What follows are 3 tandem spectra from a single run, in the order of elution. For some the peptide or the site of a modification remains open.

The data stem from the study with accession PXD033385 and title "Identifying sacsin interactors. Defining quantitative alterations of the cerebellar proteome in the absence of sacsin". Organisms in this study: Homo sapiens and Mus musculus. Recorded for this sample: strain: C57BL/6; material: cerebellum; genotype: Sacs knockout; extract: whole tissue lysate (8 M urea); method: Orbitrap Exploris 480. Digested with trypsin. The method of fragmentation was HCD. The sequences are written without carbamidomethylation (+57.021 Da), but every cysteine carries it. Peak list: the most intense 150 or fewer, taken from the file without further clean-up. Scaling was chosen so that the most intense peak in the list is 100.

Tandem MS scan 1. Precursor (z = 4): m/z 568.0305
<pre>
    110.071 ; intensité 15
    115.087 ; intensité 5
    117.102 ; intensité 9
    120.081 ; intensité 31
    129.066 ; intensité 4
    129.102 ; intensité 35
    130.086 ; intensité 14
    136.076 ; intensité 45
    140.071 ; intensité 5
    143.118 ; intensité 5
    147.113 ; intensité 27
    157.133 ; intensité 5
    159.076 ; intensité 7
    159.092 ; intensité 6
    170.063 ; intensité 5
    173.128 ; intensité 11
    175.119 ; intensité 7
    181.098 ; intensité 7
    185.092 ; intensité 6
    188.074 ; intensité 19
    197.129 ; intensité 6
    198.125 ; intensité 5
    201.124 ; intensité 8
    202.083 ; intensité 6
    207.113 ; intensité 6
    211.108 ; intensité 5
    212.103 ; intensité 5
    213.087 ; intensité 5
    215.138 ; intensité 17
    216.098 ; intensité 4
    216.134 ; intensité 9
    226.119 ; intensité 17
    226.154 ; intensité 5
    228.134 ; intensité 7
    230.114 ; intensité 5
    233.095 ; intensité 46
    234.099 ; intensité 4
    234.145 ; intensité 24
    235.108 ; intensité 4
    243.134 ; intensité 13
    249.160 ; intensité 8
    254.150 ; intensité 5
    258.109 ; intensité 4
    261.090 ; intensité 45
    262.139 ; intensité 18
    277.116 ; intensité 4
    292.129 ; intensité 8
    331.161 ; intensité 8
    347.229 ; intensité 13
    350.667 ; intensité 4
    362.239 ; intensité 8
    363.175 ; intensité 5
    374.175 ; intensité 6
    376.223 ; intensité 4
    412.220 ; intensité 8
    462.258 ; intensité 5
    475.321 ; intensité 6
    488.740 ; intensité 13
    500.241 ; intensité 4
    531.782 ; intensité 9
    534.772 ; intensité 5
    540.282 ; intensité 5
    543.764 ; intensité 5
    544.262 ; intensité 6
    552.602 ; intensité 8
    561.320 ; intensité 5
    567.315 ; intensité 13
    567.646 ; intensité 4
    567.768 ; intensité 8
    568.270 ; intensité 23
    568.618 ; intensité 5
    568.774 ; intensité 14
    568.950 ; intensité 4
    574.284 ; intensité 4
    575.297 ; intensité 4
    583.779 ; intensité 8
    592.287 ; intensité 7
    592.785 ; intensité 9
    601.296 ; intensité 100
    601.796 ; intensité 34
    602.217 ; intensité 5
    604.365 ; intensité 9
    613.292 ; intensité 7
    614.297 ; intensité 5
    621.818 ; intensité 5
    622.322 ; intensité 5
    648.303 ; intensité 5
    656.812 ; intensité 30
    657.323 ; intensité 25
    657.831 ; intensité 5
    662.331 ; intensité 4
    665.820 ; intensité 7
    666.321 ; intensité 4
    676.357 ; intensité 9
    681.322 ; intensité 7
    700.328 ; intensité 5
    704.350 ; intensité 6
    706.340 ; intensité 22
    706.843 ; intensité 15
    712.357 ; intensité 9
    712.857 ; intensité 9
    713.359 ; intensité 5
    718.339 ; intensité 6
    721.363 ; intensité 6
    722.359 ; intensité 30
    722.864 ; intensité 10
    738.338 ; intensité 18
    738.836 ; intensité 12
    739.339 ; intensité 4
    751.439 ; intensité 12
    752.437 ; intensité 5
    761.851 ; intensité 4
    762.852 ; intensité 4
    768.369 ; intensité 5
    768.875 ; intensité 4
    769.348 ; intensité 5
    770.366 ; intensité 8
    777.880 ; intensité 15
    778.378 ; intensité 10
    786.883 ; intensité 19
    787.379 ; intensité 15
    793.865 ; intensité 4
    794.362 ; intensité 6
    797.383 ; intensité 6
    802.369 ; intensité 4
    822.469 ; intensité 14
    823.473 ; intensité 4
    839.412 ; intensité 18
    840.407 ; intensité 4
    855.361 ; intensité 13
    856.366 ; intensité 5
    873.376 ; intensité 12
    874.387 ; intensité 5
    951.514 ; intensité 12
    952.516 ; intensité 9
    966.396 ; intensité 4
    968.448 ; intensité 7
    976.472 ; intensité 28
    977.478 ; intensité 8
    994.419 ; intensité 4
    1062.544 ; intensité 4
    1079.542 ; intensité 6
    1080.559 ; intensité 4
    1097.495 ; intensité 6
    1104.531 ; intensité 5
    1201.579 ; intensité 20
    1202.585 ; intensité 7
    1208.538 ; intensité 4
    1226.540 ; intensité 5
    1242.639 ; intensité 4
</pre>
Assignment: not identified

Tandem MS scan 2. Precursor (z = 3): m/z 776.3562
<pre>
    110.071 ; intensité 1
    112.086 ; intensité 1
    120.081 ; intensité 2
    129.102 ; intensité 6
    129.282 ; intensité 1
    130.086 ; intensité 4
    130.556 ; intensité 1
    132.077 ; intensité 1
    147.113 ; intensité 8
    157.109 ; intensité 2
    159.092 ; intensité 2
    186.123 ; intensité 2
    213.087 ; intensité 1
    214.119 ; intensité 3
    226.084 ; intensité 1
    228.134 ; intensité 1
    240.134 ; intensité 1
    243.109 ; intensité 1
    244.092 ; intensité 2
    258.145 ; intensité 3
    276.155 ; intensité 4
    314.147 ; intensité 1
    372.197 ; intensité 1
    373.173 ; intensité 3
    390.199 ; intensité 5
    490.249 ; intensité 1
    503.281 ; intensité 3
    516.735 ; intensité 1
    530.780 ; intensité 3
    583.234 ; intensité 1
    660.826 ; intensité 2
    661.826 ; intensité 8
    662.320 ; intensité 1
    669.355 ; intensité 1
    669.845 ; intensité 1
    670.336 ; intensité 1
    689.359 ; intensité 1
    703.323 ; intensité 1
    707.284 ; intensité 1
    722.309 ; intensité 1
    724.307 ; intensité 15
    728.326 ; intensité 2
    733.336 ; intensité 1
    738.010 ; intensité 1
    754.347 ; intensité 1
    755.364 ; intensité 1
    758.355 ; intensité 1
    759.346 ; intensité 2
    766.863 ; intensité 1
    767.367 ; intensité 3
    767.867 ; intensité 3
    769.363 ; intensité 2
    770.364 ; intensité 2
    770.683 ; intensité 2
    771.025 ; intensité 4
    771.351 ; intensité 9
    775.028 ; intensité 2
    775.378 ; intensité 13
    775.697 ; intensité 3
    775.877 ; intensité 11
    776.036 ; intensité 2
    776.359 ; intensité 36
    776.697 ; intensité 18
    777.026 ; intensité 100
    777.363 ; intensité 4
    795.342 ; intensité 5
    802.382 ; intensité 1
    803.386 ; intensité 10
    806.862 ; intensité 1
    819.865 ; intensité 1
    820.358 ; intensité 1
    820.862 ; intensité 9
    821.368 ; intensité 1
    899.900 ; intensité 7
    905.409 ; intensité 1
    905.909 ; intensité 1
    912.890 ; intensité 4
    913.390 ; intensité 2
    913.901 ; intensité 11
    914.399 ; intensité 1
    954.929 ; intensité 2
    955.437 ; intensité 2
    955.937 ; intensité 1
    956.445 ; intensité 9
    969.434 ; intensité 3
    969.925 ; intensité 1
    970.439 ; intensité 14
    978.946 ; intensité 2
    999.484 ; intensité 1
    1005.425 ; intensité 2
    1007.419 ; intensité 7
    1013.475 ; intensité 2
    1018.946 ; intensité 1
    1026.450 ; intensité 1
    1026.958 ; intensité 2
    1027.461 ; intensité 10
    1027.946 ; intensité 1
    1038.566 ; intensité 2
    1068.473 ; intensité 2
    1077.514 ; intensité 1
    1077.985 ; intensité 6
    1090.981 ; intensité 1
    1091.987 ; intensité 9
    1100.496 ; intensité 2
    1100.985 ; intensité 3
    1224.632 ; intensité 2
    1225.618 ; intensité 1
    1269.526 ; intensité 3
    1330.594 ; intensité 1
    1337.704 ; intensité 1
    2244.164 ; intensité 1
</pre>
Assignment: RYT[Dehydrated]M[Oxidation]GDAPDFDRSQWLNEK
Confidence: tentative, 60%
Could also be: RYTM[Oxidation]GD[Dehydrated]APDFDRSQWLNEK, speculative, 25%
Positional isomers that this scan does not fully resolve.
Explained peaks (first sequence):
y1 147.113
y2 276.155
y3 390.199
y4 503.281
y5 689.359
y8^2 530.780
y10^2 661.826
y12^2 767.867
y13^2 803.386
b15^2 912.890
b16^2 969.434
b17^2 1026.450
b18^2 1090.981
y1-H2O 129.102
y1-NH3 130.086
y2-H2O 258.145
y3-NH3 373.173
y12-NH3^2 759.346
p-NH3^3 770.683
p^3 776.359
GDA internal 244.092
RSQ internal 372.197
imm R-NH3 112.086
imm F 120.081
imm W 159.092
p^3 M+1 776.697
b15^2 M+1 913.390
b17^2 M+1 1026.958

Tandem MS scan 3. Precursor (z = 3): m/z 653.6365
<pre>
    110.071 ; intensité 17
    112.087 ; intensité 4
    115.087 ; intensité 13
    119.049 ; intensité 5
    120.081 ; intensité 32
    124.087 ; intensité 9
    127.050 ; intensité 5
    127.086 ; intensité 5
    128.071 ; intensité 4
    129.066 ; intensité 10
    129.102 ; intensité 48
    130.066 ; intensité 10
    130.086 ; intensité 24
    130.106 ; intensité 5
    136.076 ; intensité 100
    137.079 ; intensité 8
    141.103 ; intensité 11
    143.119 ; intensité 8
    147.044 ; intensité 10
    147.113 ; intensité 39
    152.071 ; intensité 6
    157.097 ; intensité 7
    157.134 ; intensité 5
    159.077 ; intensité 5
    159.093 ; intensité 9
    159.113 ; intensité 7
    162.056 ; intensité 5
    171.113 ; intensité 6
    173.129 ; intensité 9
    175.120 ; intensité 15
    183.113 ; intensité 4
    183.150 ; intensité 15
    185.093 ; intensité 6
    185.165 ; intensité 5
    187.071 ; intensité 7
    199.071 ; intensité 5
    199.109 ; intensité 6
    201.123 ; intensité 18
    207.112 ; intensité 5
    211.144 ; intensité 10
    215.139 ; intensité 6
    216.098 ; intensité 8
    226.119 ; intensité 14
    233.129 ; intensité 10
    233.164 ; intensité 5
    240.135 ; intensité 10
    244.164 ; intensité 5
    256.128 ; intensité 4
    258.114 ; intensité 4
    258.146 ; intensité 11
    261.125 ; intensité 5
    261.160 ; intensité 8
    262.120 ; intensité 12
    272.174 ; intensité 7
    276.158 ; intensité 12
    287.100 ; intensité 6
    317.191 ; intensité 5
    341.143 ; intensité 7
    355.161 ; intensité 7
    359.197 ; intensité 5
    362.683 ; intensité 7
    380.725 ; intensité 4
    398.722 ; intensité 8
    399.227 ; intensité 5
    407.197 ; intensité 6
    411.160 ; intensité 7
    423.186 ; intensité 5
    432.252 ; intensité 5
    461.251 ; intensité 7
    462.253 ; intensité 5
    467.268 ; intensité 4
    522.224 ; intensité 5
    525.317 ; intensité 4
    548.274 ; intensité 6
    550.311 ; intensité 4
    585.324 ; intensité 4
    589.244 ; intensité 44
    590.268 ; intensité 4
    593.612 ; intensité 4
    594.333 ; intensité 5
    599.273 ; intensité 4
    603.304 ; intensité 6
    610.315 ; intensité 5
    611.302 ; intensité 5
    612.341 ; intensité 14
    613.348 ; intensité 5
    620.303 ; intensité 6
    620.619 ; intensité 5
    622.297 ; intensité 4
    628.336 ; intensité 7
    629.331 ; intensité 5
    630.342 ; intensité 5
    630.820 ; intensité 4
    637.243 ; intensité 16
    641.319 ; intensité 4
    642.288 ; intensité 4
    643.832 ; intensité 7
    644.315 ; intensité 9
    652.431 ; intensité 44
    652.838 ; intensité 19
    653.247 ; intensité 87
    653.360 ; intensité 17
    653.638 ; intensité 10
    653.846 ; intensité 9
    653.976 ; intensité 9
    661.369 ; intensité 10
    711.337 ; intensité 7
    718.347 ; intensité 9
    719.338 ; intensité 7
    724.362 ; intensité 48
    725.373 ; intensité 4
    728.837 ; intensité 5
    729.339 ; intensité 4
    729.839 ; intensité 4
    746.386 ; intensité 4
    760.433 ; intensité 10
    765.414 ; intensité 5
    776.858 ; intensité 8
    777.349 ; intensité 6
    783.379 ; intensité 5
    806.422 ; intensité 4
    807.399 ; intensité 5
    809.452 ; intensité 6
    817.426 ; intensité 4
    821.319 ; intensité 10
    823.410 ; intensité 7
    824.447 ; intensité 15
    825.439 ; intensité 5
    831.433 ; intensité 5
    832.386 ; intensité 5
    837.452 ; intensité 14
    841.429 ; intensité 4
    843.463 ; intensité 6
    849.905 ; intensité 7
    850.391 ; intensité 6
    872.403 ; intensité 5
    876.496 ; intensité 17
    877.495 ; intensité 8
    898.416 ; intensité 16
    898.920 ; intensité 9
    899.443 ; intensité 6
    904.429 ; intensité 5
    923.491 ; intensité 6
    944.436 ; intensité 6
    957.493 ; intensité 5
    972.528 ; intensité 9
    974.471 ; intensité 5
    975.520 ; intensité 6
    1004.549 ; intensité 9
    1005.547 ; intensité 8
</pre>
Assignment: YPIEHGIITNW[Oxidation]D[Dehydrated]DMEK
Confidence: fair, 80%
Could also be: n/a
Explained peaks:
y1 147.113
y2 276.158
y3 407.197
y4 522.224
y6 821.319
y6^2 411.160
y12^2 728.837
y14^2 849.905
y15^2 898.416
b2 261.125
b8 923.491
b12^2 719.338
b13^2 776.858
y1-H2O 129.102
y1-NH3 130.086
y2-H2O 258.146
y2-NH3^2 130.066
b5-H2O 622.297
a2 233.129
p^3 653.638
imm H 110.071
imm Y 136.076
imm W 159.093
y1-H2O M+1 130.106
imm Y M+1 137.079
p^3 M+1 653.976
y12^2 M+1 729.339
y12^2 M+2 729.839
y15^2 M+1 898.920